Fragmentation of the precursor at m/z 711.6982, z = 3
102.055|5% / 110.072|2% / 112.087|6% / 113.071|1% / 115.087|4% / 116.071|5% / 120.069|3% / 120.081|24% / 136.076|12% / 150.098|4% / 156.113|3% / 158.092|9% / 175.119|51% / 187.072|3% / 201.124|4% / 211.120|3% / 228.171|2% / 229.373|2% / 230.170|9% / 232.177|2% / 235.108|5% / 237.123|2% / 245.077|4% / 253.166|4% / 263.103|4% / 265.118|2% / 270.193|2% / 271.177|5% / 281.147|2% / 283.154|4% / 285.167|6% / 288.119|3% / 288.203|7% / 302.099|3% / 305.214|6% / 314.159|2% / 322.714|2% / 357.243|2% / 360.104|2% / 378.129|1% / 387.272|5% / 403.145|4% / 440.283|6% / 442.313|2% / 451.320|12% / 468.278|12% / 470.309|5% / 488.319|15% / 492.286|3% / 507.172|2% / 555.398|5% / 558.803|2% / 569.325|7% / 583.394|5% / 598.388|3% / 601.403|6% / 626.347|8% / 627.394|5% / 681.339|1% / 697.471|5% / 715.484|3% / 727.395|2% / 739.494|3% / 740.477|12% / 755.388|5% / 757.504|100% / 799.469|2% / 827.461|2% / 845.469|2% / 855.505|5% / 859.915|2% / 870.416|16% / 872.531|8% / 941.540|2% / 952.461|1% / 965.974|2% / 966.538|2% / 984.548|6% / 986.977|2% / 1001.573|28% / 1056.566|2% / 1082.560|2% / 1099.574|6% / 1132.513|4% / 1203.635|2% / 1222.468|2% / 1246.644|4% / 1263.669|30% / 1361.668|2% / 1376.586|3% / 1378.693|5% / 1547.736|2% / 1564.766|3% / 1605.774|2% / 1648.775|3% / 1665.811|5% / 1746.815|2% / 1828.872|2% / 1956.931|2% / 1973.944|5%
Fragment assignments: 175.119 y1 | 288.203 y2 | 387.272 y3 | 488.319 y4 | 322.714 y5++ | 757.504 y6 | 872.531 y7 | 1001.573 y8 | 558.803 y9++ | 1263.669 y10 | 1378.693 y11 | 1564.766 y13 | 1665.811 y14 | 468.278 b1 | 569.325 b2 | 626.347 b3 | 755.388 b4 | 870.416 b5 | 1132.513 b7 | 1376.586 b9 | 1746.815 b12 | 158.092 y1-NH3 | 270.193 y2-H2O | 271.177 y2-NH3 | 470.309 y4-H2O | 627.394 y5-NH3 | 739.494 y6-H2O | 740.477 y6-NH3 | 855.505 y7-NH3 | 984.548 y8-NH3 | 492.286 y8-H2O++ | 1099.574 y9-NH3 | 1246.644 y10-NH3 | 1361.668 y11-NH3 | 681.339 y11-NH3++ | 1547.736 y13-NH3 | 1648.775 y14-NH3 | 1828.872 b13-NH3 | 440.283 a1 | 727.395 a4 | 187.072 int GE | 201.124 int TV | 235.108 int DF-CO | 245.077 int ED | 263.103 int DF | 288.119 int TGE | 302.099 int GED | 360.104 int DED | 378.129 int DFD | 403.145 int TGED | 507.172 int EDFD | 102.055 Imm-E | 112.087 Imm-R-NH3 | 120.081 Imm-F | 136.076 Imm-Y | 305.214 intact tag
Candidate: (tmtpro)-YTGEDFDEDLRTVLR [0.99]
Modified residues: a TMTpro tag on the N-terminus; Elemental formula: C87[13C]7H146N22[15N]2O32; Calculated mass: 2132.0711 Da; Precursor error: +0.8 ppm; Backbone bonds with an ion: 14 of 14; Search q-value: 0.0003; Residues the ladder does not order: none

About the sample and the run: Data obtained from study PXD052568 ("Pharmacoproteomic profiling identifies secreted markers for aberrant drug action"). Species sampled: Homo sapiens. Recorded for this sample: strain: HepaRG. Protease used: trypsin.